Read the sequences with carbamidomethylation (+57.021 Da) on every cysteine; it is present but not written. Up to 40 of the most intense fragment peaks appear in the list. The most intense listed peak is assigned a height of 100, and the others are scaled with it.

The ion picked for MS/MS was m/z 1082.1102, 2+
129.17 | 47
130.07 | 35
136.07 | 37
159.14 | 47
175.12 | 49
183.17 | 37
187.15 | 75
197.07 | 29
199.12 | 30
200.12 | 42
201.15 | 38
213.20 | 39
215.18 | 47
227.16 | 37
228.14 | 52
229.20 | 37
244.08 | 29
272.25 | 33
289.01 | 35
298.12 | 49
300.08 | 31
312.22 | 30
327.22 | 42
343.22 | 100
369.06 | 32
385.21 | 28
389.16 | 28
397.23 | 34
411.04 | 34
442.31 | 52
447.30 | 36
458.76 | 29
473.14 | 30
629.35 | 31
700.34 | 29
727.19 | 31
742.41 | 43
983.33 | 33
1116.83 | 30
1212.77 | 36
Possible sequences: {"TLQVVPAELGGDAGLIGAAALAR": "fairly confident"}
Mods: none
Elemental formula: C95H163N27O30
Theoretical neutral mass: 2162.2059 Da
Share of listed intensity explained: 33%
Cleavages seen: 7 of 22
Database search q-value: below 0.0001
Taxon: Mycolicibacterium smegmatis
Peak assignments:
b3: 343.22
a2: 187.15
b4: 442.31
y2-H2O: 228.14
y1: 175.12
b2: 215.18
y8: 742.41
y14: 1212.77
y7: 629.35
b2-H2O: 197.07

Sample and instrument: Organism: Mycolicibacterium smegmatis. Sample conditions: material: whole cells; medium: Middlebrook 7H9; time: mid-exponential phase (OD600 0.8); genotype: nagA deletion mutant. For digestion, trypsin was used. Analysis was carried out on Orbitrap Fusion. Fragment masses are of low resolution, good to about 0.5 m/z.